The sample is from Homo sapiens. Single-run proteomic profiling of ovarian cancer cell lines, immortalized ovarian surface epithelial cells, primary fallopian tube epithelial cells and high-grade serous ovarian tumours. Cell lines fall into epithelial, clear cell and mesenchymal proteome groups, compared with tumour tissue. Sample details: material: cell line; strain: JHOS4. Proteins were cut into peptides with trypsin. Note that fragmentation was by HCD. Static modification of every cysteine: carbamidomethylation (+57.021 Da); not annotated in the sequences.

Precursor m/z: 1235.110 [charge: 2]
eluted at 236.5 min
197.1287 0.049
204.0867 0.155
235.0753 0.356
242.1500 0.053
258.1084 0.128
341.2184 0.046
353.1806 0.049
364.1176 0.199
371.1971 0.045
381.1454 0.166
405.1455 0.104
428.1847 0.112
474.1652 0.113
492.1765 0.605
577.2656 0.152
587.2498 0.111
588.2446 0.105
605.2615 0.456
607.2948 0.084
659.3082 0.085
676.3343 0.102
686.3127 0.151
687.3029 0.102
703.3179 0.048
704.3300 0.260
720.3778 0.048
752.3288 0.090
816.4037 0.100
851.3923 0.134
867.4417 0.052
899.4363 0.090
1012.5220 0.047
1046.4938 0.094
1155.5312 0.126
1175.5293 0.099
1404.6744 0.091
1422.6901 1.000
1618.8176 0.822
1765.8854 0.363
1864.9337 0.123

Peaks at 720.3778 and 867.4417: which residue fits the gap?
The spacing of 147.0639 matches phenylalanine (F), whose residue mass is 147.0684.

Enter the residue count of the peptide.
Number of residues: 21.

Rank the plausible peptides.
SM(+15.99)EQIVFPVPGICQFLTEETK (very high)

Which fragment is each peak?
607.2948 -> y5, 720.3778 -> y6 +L, 867.4417 -> y7 +F, 1155.5312 -> y9 +CQ, 1422.6901 -> y12 +PGI, 1618.8176 -> y14 +PV, 1765.8854 -> y15 +F, 235.0753 -> b2 +SM(+15.99), 364.1176 -> b3 +E, 492.1765 -> b4 +Q, 605.2615 -> b5 +I, 704.3300 -> b6 +V, 851.3923 -> b7 +F, 1404.6744 -> y12-H2O, 474.1652 -> b4-H2O, 587.2498 -> b5-H2O, 686.3127 -> b6-H2O, 687.3029 -> b6-NH3, 577.2656 -> a5, 676.3343 -> a6, 197.1287 -> int(PV), 242.1500 -> int(QI), 258.1084 -> int(EQ), 341.2184 -> int(QIV), 405.1455 -> int(M(+15.99)EQ)

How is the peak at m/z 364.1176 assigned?
m/z 364.1176 is labelled b3, which refers to the first 3 residues (SME), charge 1+.

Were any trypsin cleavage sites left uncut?
There are none.

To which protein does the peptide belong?
Inositol 1,4,5-trisphosphate-gated calcium channel ITPR3 (ITPR3, Q14573), residues 2132 to 2152.